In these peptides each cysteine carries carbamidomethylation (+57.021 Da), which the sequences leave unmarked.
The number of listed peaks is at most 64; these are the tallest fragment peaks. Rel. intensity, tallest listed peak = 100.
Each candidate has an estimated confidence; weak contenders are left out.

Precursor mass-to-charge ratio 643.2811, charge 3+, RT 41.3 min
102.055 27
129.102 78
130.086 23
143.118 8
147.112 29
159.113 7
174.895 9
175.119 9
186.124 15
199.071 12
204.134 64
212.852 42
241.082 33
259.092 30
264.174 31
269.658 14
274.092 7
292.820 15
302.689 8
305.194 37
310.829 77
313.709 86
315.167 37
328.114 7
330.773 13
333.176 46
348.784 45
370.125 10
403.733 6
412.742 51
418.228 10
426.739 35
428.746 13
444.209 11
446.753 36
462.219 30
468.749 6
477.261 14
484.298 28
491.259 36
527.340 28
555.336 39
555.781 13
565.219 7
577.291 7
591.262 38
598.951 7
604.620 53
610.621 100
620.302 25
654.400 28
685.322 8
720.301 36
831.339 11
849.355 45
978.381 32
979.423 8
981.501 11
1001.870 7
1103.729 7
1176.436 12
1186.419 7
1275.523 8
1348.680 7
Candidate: RKAQAVS(ph)EEEEEEEGK [0.99]
Share of listed intensity explained: 58%
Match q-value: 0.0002
Protein match: ATP-dependent RNA helicase DDX24 (DDX24, Q9GZR7)
Stretches of unproven order: R1-Q4, S7-E8
Peak assignments: 610.621 = p-H3PO4 3+; 129.102 = y1-H2O; 204.134 = y2; 333.176 = y3; 849.355 = y7; 555.336 = b5; 591.262 = y5; 315.167 = y3-H2O; 720.301 = y6; 491.259 = b9-H3PO4 2+; 426.739 = b8-H3PO4 2+; 241.082 = internal EE-H2O; 978.381 = y8; 259.092 = internal EE; 462.219 = y4; 147.112 = y1; 654.400 = b6; 527.340 = a5; 484.298 = b4; 102.055 = imm E; 620.302 = b11-H3PO4 2+; 130.086 = y1-NH3; 186.124 = y2-H2O; 269.658 = b5-NH3 2+; 555.781 = b10-H3PO4 2+; 981.501 = b9-H3PO4; 444.209 = y4-H2O; 831.339 = y7-H2O; 1275.523 = y11-H3PO4

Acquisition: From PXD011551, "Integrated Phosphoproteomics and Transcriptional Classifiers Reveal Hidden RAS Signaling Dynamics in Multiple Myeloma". Organism(s): Homo sapiens. Sample details: health: multiple myeloma; strain: AMO-1; extract: phosphopeptide enrichment (Fe3+-IMAC). The digestion used trypsin. Acquired on Q Exactive Plus with HCD.